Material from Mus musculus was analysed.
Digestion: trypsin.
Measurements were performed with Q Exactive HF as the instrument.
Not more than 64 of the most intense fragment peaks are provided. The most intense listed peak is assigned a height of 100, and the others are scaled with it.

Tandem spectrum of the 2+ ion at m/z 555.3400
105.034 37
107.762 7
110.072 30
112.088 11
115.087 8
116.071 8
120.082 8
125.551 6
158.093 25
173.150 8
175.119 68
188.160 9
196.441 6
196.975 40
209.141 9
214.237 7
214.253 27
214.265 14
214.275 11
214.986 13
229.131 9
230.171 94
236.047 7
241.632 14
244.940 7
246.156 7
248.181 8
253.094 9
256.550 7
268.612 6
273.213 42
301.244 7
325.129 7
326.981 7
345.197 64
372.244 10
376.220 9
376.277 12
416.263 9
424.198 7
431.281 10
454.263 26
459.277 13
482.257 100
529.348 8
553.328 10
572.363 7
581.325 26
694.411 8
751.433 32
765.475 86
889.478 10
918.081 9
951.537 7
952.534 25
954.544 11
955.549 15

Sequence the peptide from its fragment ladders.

The precursor at m/z 555.3400 with charge 2+ has a neutral mass of 1108.665 Da.

The y ions, taken from the C-terminus, build up from water plus a proton (19.018):
y1 175.119: +156.101 = R
y2 246.156: +71.037 = A
y4 416.263: +170.107 = a gap that could be A + V, or G + L/I
y5 529.348: +113.085 = L/I
y7 765.475: +236.127 = a gap that could be H + V
Intact peptide (MH+) less the final y ion: 344.20 = D with the terminal +229.16

b series | from N-terminus | start H+ (1.007):
b1 345.197: +344.190 = D with the terminal +229.16
b2 482.257: +137.060 = H
b3 581.325: +99.068 = V
b4 694.411: +113.086 = L/I
b5 751.433: +57.022 = G
Final b -> MH+ less water: 340.23 = a gap, left open

From b 751.433, y 246.156 and the neutral mass: 113.09 = L/I

(tmt)-DHVLGLAR matches; calculated mass 1108.656 Da. The steps do not tell L from I, so the letters chosen there are not shown by the ladders.

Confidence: near certain, 99%
Assignments: b2 482.257; intact tag 230.171; y7 765.475; y1 175.119; b1 345.197; b5 751.433; H immonium 110.072; b3 581.325; a2 454.263; y1-NH3 158.093; b7-H2O++ 459.277; R-NH3 immonium 112.088; a3 553.328; b5++ 376.220; y2-NH3 229.131; y4 416.263; y5 529.348; b4 694.411; y2 246.156